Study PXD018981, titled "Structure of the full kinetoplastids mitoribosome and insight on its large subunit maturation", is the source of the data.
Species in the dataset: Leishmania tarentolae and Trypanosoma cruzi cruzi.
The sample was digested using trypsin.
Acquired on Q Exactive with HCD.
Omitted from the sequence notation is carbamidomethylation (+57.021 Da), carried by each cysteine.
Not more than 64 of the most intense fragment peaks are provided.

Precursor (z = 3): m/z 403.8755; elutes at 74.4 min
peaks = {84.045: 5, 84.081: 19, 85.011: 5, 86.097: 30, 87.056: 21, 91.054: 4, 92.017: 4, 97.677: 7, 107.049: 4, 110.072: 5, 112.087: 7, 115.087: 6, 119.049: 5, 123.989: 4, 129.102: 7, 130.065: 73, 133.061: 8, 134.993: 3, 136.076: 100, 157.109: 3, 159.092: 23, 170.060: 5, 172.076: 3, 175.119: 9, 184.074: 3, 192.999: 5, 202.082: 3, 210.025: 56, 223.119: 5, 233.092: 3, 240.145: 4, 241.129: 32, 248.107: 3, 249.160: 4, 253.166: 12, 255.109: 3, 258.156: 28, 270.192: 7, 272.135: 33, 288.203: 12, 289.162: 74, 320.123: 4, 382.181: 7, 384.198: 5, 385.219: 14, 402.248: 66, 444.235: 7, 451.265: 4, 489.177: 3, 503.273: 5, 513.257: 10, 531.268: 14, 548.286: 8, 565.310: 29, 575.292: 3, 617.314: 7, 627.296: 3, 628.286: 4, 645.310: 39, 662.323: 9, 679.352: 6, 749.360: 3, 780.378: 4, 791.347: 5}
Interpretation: TRWSNYLRN
Probability: 99%
Alternative assignments: none
Matched intensity: 66%
Backbone bonds with an ion: 7 of 8
Source protein: Ribosomal protein S6 (LtaPh_3404400, A0A640KX95)
Residues: 151-159
Precursor neutral mass: 1208.605 Da
Stretches of unproven order: T1-R2
Identified fragments:
133.061 → y1
289.162 → y2
402.248 → y3
565.310 → y4
679.352 → y5
258.156 → b2
444.235 → b3
531.268 → b4
645.310 → b5
272.135 → y2-NH3
385.219 → y3-NH3
548.286 → y4-NH3
662.323 → y5-NH3
749.360 → y6-NH3
240.145 → b2-H2O
241.129 → b2-NH3
513.257 → b4-H2O
627.296 → b5-H2O
628.286 → b5-NH3
791.347 → b6-NH3
503.273 → a4
617.314 → a5
202.082 → int SN
270.192 → int LR
86.097 → immonium L/I
87.056 → immonium N
112.087 → immonium R-NH3
136.076 → immonium Y
159.092 → immonium W